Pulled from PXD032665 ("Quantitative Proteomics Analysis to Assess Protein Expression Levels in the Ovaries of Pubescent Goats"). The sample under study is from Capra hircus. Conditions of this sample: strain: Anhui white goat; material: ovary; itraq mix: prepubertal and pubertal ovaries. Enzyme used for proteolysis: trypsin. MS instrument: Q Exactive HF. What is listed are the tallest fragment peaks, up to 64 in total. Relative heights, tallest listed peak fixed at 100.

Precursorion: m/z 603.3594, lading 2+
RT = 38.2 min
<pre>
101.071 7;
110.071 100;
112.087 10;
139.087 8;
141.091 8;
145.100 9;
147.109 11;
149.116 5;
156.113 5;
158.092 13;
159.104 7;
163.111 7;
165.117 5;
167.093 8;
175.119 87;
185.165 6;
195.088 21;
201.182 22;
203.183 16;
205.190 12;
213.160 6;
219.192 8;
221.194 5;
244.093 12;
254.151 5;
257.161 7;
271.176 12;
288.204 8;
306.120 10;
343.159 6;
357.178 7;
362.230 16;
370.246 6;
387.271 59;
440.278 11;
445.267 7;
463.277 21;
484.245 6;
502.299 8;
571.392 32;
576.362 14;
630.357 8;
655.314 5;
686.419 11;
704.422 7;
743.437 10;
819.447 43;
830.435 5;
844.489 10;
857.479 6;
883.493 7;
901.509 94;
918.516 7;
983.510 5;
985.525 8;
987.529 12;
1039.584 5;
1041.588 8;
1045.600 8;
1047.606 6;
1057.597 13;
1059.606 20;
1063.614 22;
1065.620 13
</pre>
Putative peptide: [+304.2054]-GTIQDVLR
Assignment confidence: 99%
Modifications: an iTRAQ 8-plex tag on the N-terminus; Elemental formula: C45[13C]7H92N15[15N]O16; Calculated monoisotopic mass: 1204.7082 Da; Precursor error: -3.3 ppm; Cleavages seen: 7 of 7; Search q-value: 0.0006; Residues whose order the peaks leave open: none
Peak identities: 101.071 = immonium Q, 112.087 = immonium R-NH3, 158.092 = y(1)-NH3, 175.119 = y(1), 185.165 = internal-VL-CO, 213.160 = internal-VL, 244.093 = internal-QD, 271.176 = y(2)-NH3, 288.204 = y(2), 343.159 = internal-QDV, 357.178 = internal-IQD, 362.230 = b(1), 370.246 = y(3)-NH3, 387.271 = y(3), 445.267 = b(2)-H2O, 463.277 = b(2), 502.299 = y(4), 576.362 = b(3), 630.357 = y(5), 686.419 = b(4)-H2O, 704.422 = b(4), 743.437 = y(6), 819.447 = b(5), 844.489 = y(7), 901.509 = b(6)-NH3, 918.516 = b(6)